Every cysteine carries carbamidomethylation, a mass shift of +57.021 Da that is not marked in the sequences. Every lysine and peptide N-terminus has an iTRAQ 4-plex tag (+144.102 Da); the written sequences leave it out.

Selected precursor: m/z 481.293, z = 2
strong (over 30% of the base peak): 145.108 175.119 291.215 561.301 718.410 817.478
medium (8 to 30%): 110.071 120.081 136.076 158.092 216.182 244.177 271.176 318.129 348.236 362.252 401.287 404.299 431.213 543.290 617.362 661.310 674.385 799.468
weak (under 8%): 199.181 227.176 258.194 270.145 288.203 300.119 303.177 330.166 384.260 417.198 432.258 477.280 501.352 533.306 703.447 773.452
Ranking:
1) VTSELLR, probability 0.99
Chemical formula: C39[13C]3H76N11[15N]O13; Share of listed intensity explained: 59%; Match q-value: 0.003; Protein match: Xaa-Pro aminopeptidase 1 (Xpnpep1, Q6P1B1); Position in protein: 5-11; Protein's organism: Mus musculus; Measured neutral mass: 960.571 Da; Residues whose order the peaks leave open: none
Annotation: {"y6": 718.410, "y1": 175.119, "whole tag": 145.108, "b4": 561.301, "b5": 674.385, "y3": 401.287, "y5": 617.362, "y1-NH3": 158.092, "y2-NH3": 271.176, "internal TSE": 318.129, "b4-H2O": 543.290, "a1": 216.182, "b1": 244.177, "internal TSEL": 431.213, "internal TSE-H2O": 300.119, "y3-NH3": 384.260, "internal SEL": 330.166, "internal LL-CO": 199.181, "b3": 432.258, "a4": 533.306, "y2": 288.203, "internal LL": 227.176}

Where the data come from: The sample was obtained from Mus musculus. Experimental condition: material: sperm; itraq mix: Cmtm4 knockout and wild type. Digest: trypsin. Acquisition was done on Q Exactive.